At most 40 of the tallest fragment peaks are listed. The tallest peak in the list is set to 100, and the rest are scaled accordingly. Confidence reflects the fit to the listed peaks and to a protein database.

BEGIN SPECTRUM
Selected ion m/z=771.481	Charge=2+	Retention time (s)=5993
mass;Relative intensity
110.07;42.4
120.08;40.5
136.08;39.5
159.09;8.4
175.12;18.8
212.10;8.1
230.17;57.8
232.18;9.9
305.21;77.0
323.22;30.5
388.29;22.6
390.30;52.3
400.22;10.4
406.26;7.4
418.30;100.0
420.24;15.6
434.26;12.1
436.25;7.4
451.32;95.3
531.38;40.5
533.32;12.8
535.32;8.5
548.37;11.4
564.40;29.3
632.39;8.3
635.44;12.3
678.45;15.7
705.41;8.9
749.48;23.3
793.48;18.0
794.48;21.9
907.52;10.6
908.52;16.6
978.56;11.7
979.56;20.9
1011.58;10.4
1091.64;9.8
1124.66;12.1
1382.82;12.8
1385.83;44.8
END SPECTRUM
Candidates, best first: {"[+304.2071]-ILFDNAIK[+304.2071]": "99%"}
Modified residues: a TMTpro tag on the N-terminus and a TMTpro tag on K8 | Molecular formula: C60[13C]14H122N12[15N]4O18 | Theoretical neutral mass: 1540.9474 Da | Intensity explained: 55% | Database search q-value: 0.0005 | Protein: Asparagine synthetase [glutamine-hydrolyzing] (Asns, Q61024) | Location: 237-244 | Measured neutral mass: 1540.947 Da | Order not fixed by the main ion series: none
Peak annotations: 120.08 is immonium F, 305.21 is whole tag, 390.30 is a1, 418.30 is b1, 451.32 is y1, 531.38 is b2, 564.40 is y2, 635.44 is y3, 678.45 is b3, 749.48 is y4, 793.48 is b4, 907.52 is b5, 978.56 is b6, 1011.58 is y6, 1091.64 is b7, 1124.66 is y7

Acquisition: The sample originates from Mus musculus. Enzyme used for proteolysis: trypsin. What were the spectra measured on? Orbitrap Fusion Lumos.